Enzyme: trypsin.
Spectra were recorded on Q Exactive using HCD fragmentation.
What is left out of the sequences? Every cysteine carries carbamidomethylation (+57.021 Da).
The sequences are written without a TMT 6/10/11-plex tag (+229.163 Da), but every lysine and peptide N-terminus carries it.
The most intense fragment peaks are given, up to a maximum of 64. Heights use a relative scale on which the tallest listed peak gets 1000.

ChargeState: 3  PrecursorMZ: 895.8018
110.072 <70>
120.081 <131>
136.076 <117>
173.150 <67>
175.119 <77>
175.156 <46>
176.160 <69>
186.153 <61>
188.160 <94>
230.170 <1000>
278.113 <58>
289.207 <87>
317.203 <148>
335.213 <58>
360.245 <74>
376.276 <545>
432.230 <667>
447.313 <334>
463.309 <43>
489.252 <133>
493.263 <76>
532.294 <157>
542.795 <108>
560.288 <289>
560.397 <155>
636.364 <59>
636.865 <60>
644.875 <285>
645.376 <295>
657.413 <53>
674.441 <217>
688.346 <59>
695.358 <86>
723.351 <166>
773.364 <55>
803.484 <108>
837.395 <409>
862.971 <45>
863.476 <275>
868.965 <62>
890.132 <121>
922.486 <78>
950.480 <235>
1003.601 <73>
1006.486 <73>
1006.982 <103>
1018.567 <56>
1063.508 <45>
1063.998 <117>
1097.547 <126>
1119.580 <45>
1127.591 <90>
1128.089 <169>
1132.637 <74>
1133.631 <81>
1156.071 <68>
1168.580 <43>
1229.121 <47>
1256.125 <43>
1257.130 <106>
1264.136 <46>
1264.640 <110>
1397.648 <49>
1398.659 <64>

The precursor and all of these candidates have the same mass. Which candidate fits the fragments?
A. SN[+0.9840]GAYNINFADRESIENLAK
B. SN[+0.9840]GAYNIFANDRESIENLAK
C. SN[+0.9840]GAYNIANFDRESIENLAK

SN[+0.9840]GAYNIFANDRESIENLAK, choice B. Per candidate, the matched b and y ions number 19 for A, 21 for B and 19 for C.

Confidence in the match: near certain
Annotation:
120.081: immonium F
136.076: immonium Y
230.170: tag ion
278.113: YN internal
289.207: a(1)
317.203: b(1)
376.276: y(1)
432.230: b(2)
447.313: y(2)
489.252: b(3)
532.294: a(4)
560.288: b(4)
560.397: y(3)
636.364: y(9)-NH3^2
636.865: y(9)-NH3^2+i
644.875: y(9)^2
645.376: y(9)^2+i
657.413: y(4)-NH3
674.441: y(4)
695.358: a(5)
723.351: b(5)
803.484: y(5)
837.395: b(6)
890.132: precursor-NH3^3
922.486: a(7)
950.480: b(7)
1003.601: y(7)
1006.486: b(16)^2
1006.982: b(16)^2+i
1063.508: b(17)^2
1097.547: b(8)
1127.591: y(18)^2
1128.089: y(18)^2+i
1132.637: y(8)
1133.631: y(8)+i
1168.580: b(9)
1397.648: b(11)
1398.659: b(11)+i